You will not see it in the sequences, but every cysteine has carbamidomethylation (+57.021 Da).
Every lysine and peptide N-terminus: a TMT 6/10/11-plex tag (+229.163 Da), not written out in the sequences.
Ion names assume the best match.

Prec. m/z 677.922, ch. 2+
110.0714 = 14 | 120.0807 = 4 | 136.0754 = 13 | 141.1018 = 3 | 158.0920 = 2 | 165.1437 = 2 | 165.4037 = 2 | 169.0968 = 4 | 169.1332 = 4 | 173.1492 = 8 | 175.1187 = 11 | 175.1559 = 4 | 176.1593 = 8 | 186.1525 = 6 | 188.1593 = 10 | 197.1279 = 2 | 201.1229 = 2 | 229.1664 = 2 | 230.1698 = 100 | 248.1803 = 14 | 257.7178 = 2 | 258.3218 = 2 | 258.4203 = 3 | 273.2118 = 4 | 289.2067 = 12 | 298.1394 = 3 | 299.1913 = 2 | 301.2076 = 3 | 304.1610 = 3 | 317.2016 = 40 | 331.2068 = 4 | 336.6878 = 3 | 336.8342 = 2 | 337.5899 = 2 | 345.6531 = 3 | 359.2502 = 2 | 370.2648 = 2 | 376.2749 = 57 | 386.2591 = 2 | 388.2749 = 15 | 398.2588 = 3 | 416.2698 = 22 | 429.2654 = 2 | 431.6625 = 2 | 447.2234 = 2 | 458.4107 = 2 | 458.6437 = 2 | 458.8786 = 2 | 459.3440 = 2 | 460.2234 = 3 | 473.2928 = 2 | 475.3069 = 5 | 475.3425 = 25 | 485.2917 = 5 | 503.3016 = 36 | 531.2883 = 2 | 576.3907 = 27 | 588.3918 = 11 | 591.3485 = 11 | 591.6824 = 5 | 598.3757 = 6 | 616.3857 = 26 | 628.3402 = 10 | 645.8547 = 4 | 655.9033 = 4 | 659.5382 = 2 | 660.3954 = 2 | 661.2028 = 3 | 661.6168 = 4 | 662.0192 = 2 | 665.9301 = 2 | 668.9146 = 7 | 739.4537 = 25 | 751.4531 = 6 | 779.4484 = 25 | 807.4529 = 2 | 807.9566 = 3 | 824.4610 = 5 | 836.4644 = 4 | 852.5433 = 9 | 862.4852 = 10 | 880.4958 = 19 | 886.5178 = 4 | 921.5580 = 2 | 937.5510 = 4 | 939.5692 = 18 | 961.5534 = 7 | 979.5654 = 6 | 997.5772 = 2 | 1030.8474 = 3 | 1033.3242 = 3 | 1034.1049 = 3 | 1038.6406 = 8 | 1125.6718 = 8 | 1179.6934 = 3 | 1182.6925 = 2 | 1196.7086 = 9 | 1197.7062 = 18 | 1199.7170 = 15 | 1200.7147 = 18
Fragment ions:
y1 +K 376.2749
y2 +V 475.3425
y3 +T 576.3907
y4 +Y 739.4537
y5 +L 852.5433
y6 +S 939.5692
y7 +V 1038.6406
b1 +S 317.2016
b2 +V 416.2698
b3 +S 503.3016
b4 +L 616.3857
b5 +Y 779.4484
b6 +T 880.4958
b7 +V 979.5654
y1-NH3 359.2502
y6-H2O 921.5580
b2-H2O 398.2588
b3-H2O 485.2917
b4-H2O 598.3757
b6-H2O 862.4852
b7-H2O 961.5534
a1 289.2067
a2 388.2749
a3 475.3069
a4 588.3918
a5 751.4531
precursor-H2O++ 668.9146
internal-SL 201.1229
imm. Y 136.0754
tag ion 230.1698
Sequence: SVSLYTVK (99%)
PTMs: only the fixed ones; Elemental formula: C57[13C]8H109N11[15N]2O17; Calculated monoisotopic mass: 1353.8273 Da; Explained intensity: 63%; Cleavages seen: 7 of 7; Protein's organism: Mus musculus; Measured neutral mass: 1353.829 Da; Order not fixed by the main ion series: none

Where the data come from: The sample is from Mus musculus. Sample conditions: material: primary lung fibroblasts; tmt channels: control, hypoosmotic, hyperosmotic, low temperature, high temperature (duplicates) mixed in one run. The proteins were cleaved with trypsin. Acquisition: HCD on Q Exactive.